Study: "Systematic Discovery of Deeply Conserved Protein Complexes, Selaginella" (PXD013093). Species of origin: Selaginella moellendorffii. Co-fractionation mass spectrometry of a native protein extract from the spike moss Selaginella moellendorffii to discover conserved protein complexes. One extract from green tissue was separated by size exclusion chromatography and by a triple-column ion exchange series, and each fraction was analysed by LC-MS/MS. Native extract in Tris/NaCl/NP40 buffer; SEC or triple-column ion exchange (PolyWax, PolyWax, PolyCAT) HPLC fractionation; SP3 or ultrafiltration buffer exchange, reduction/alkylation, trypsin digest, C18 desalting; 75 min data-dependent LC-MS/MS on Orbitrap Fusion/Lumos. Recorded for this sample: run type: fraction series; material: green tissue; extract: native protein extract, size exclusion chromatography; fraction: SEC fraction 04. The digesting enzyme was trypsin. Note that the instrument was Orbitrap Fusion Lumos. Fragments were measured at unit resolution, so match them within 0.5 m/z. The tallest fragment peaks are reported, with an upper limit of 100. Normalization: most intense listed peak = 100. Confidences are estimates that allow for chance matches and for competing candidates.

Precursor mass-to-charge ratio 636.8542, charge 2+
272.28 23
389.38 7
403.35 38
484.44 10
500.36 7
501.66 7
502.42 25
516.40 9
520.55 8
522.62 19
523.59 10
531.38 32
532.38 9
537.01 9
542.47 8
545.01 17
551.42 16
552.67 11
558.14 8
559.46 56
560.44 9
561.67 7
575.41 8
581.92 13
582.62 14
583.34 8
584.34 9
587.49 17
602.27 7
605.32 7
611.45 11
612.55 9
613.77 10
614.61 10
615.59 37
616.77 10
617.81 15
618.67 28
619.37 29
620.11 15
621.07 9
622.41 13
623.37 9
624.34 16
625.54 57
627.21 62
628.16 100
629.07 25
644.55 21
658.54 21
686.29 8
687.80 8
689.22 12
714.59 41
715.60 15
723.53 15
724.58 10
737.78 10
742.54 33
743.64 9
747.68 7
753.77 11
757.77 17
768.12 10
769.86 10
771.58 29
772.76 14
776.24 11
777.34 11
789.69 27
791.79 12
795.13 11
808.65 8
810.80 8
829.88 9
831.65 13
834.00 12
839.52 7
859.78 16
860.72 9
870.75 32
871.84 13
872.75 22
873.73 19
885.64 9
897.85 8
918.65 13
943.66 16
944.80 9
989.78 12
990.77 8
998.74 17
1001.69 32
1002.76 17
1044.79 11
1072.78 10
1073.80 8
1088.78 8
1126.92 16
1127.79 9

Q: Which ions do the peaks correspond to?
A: 502.42 -> y4; 559.46 -> y5; 658.54 -> y6; 789.69 -> y7; 918.65 -> y8; 989.78 -> y9; 1088.78 -> y10; 545.01 -> y10++; 484.44 -> b5; 615.59 -> b6; 714.59 -> b7; 771.58 -> b8; 885.64 -> b9; 998.74 -> b10; 542.47 -> y5-NH3; 628.16 -> precursor-H2O++; 560.44 -> y5 isotope; 616.77 -> b6 isotope; 715.60 -> b7 isotope; 772.76 -> b8 isotope; 990.77 -> y9 isotope

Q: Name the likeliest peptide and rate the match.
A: ALVAEMVGNLQK [high]

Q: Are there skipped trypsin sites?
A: None.

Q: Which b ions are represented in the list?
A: b5, b6, b7, b8, b9 and b10.

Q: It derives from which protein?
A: RNA helicase (SELMODRAFT_108064, D8S3W0), residues 564 to 575; it is shared, with other genes numbering 1.